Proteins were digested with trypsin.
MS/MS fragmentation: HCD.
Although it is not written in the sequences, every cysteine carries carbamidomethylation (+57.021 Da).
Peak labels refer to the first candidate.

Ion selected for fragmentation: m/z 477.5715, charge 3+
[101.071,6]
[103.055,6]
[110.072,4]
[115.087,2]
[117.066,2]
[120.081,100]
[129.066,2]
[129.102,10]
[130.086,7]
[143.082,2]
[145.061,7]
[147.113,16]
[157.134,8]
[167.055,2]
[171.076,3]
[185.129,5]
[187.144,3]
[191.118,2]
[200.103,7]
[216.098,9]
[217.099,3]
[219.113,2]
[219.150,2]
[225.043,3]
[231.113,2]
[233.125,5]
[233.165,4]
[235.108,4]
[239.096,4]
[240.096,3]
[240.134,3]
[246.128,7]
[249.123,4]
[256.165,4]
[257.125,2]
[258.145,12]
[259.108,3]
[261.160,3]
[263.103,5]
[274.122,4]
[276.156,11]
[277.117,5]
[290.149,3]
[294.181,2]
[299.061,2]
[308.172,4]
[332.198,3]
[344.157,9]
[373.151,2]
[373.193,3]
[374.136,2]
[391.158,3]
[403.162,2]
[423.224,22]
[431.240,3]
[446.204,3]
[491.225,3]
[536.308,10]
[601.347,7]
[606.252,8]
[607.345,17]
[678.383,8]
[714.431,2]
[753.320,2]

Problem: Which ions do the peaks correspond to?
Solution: 120.081 is immonium F; 423.224 is y3; 607.345 is y5; 147.113 is y1; 258.145 is y2-H2O; 276.156 is y2; 129.102 is y1-H2O; 536.308 is y4; 216.098 is b3; 344.157 is b4; 157.134 is internal-AI-CO; 678.383 is y6; 606.252 is b6; 200.103 is internal-AQ; 145.061 is b2; 130.086 is y1-NH3; 101.071 is immonium Q; 185.129 is internal-AI; 263.103 is internal-FD; 277.117 is internal-FE; 235.108 is internal-FD-CO; 233.165 is internal-IF-CO; 249.123 is internal-FE-CO; 256.165 is internal-AAI; 261.160 is internal-IF; 491.225 is b5; 290.149 is internal-FAA; 332.198 is internal-AIF; 259.108 is internal-FE-H2O; 117.066 is a2; 753.320 is b7; 143.082 is internal-AA; 129.066 is internal-GA; 191.118 is internal-FA-CO; 115.087 is internal-AA-CO; 257.125 is internal-GAQ; 219.113 is internal-FA

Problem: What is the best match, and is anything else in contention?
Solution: SGAQFDFAAIFEK
Match probability: 99%
Could also be: none in contention

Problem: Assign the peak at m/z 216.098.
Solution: m/z: 216.098 | Ion: b3 | Description: the first 3 residues (SGA), charge 1+

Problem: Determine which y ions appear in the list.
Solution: y1, y2, y3, y4, y5 and y6.

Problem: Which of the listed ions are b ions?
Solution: b2, b3, b4, b5, b6 and b7.

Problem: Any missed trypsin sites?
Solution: No missed sites.